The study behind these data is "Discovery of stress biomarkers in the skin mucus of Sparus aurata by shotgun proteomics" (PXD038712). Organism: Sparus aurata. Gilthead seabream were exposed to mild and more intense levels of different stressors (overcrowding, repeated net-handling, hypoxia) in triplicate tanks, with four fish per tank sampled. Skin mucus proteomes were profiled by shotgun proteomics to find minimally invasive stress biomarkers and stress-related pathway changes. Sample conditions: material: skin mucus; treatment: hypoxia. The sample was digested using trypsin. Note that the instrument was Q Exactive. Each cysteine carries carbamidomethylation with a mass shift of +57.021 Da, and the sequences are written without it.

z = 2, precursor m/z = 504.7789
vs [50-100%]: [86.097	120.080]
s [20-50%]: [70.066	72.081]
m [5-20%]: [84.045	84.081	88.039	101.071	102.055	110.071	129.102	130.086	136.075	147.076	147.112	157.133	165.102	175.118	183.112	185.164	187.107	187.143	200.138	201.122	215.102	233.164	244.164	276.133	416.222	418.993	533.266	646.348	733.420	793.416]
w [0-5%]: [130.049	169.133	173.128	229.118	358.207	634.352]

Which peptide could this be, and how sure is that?
* FQVYINPK (0.99)

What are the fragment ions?
mz,ion
86.097,imm(L/I)
120.080,imm(F)
70.066,imm(P)
72.081,imm(V)
129.102,y1-H2O
136.075,imm(Y)
84.081,imm(K-NH3)
244.164,y2
147.112,y1
84.045,imm(Q-NH3)
276.133,b2
101.071,imm(Q)
130.086,y1-NH3
733.420,y6
358.207,y3
634.352,y5

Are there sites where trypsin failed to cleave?
There are none.